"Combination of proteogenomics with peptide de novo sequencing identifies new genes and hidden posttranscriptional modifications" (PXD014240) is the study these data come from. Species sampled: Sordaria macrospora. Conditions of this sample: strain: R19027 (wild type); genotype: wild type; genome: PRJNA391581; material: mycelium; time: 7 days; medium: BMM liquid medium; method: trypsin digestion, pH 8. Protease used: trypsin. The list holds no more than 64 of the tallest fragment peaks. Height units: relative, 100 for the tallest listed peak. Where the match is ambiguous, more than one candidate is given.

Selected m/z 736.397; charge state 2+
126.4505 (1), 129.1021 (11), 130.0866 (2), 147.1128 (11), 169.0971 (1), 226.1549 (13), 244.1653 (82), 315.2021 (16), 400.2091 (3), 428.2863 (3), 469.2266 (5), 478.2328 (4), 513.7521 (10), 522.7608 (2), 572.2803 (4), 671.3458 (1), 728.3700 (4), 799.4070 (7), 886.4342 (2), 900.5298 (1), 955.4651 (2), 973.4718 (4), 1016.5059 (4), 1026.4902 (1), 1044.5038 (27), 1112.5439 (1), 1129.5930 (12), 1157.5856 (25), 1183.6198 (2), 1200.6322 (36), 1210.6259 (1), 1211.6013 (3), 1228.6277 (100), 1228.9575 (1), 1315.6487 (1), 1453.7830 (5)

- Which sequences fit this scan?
  RATGGEVGASSALAPK
ID confidence: high

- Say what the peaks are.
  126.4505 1 unassigned
129.1021 11 y1-H2O
130.0866 2 y1-NH3
147.1128 11 y1
169.0971 1 int(AP)
226.1549 13 y2-H2O
244.1653 82 y2
315.2021 16 y3
400.2091 3 b9^2
428.2863 3 y4
469.2266 5 unassigned
478.2328 4 b11-H2O^2
513.7521 10 b12-H2O^2
522.7608 2 b12^2
572.2803 4 b6
671.3458 1 b7
728.3700 4 b8
799.4070 7 b9
886.4342 2 b10
900.5298 1 unassigned
955.4651 2 b11-H2O
973.4718 4 b11
1016.5059 4 a12
1026.4902 1 b12-H2O
1044.5038 27 b12
1112.5439 1 unassigned
1129.5930 12 a13
1157.5856 25 b13
1183.6198 2 unassigned
1200.6322 36 a14
1210.6259 1 b14-H2O
1211.6013 3 b14-NH3
1228.6277 100 b14
1228.9575 1 unassigned
1315.6487 1 unassigned
1453.7830 5 unassigned

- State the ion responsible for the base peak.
  The peak at m/z 1228.6277 comes from b14, that is, the first 14 residues (RATGGEVGASSALA), charge 1+.

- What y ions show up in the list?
  y1, y2, y3 and y4.

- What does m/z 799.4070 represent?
  Ion b9 is the peak at m/z 799.4070: the first 9 residues (RATGGEVGA), charge 1+.

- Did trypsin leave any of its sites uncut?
  Missed cleavages: 1; C-terminal to R1.